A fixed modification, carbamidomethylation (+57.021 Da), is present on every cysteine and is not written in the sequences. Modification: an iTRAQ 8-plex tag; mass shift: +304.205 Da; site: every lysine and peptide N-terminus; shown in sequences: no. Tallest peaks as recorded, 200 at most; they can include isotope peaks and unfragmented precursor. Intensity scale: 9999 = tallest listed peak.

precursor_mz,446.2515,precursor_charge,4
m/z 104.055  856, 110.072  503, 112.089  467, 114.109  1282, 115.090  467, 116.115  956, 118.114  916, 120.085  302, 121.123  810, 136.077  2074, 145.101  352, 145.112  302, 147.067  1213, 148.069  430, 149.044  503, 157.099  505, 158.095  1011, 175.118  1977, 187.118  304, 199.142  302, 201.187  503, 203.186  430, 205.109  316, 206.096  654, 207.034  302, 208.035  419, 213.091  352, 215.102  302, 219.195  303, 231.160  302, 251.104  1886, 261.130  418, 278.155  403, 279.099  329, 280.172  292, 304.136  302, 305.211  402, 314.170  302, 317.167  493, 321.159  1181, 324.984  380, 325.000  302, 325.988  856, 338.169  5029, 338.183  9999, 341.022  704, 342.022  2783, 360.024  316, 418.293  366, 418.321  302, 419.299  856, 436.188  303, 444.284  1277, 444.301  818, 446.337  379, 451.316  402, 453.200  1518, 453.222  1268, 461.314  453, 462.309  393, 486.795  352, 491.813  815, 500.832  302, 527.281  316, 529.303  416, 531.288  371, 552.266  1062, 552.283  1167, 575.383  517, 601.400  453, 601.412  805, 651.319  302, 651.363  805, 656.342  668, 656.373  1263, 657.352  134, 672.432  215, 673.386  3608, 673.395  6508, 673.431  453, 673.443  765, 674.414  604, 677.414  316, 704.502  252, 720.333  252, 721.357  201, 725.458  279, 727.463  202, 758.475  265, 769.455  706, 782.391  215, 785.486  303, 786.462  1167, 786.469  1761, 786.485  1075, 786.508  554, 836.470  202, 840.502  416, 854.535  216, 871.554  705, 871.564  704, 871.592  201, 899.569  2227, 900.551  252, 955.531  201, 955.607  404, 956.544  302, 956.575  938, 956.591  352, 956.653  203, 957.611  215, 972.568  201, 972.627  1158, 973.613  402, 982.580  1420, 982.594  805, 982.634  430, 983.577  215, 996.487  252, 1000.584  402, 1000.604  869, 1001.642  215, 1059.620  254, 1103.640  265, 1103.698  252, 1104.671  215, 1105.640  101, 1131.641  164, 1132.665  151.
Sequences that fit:
* RPDLLTMVVDYR: 0.99
Modified residues: only the fixed ones | Chemical formula: C72[13C]7H132N21[15N]O22S | Calculated mass: 1780.9812 Da | Precursor mass error: -2.4 ppm | Matched intensity: 41% | From protein: Astrocytic phosphoprotein PEA-15 (PEA15, A0ABI7WXR1) | Residues: 260-271 | Stretches of unproven order: P2-D3
What each peak is: {"104.06": "imm. M", "114.11": "reporter", "116.12": "reporter", "118.11": "reporter", "136.08": "imm. Y", "158.10": "y1-NH3", "175.12": "y1", "231.16": "b1 2+", "278.16": "y9 4+", "305.21": "cleaved tag", "314.17": "int VVD", "317.17": "y5-H2O 2+", "321.16": "y2-NH3", "338.18": "y2", "436.19": "y3-NH3", "453.20": "y3", "461.31": "b1", "491.81": "b6-H2O 2+", "552.28": "y4", "656.37": "b3-NH3", "673.40": "b3", "769.46": "b4-NH3", "782.39": "y6", "786.49": "b4", "871.56": "a5", "899.57": "b5", "982.59": "b6-H2O", "1000.60": "b6", "1131.64": "b7"}

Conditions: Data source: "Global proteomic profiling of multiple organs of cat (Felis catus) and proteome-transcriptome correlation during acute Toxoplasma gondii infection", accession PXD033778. This sample is of Felis catus origin. Recorded for this sample: time: 7 days post-infection. The sample was digested using trypsin. Instrument of acquisition: TripleTOF 5600.